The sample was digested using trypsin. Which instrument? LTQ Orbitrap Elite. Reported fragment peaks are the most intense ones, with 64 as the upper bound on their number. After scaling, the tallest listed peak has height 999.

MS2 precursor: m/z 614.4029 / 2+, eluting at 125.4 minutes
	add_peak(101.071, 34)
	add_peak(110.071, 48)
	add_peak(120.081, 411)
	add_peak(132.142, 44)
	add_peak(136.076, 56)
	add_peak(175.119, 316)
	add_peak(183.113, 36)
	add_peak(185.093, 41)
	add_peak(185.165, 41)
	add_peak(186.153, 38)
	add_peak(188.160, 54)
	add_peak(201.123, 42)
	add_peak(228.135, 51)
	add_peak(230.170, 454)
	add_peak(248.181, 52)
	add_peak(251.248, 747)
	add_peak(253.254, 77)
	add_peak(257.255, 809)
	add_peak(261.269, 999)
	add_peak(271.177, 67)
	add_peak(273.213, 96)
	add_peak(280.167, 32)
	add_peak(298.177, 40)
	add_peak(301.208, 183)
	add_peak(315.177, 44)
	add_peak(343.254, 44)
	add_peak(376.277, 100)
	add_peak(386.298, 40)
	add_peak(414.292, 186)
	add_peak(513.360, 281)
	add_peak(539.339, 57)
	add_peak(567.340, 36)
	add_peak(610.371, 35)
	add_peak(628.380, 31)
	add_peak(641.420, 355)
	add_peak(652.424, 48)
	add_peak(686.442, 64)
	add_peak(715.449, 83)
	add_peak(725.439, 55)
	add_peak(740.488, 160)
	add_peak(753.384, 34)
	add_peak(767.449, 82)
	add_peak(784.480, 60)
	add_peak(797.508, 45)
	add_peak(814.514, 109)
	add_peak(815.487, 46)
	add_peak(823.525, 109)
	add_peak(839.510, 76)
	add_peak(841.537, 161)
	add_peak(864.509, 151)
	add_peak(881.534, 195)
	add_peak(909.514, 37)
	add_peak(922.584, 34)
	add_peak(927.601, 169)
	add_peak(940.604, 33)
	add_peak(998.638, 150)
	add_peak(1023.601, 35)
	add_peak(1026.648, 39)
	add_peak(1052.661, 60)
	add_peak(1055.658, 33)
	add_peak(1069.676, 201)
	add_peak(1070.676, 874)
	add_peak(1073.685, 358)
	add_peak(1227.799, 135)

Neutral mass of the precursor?
1226.791 Da, calculated as (m/z − 1.00728) × 2.

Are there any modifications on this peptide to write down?
Yep: a TMT 6/10/11-plex tag on the N-terminus.

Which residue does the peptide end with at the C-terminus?
R, that is, arginine.

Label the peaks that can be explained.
[(175.119, "y(1) +R"), (715.449, "y(6)"), (814.514, "y(7) +V"), (927.601, "y(8) +L"), (301.208, "b(1) +[TMT6plex]-A"), (414.292, "b(2) +L"), (513.360, "b(3) +V"), (641.420, "b(4) +Q"), (740.488, "b(5) +V"), (841.537, "b(6) +T"), (940.604, "b(7) +V"), (271.177, "y(2)-NH3"), (823.525, "b(6)-H2O"), (273.213, "a(1)"), (386.298, "a(2)"), (1227.799, "precursor"), (101.071, "Imm-Q"), (230.170, "intact tag")]

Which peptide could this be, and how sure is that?
* [TMT6plex]-ALVQVTVLR: 0.99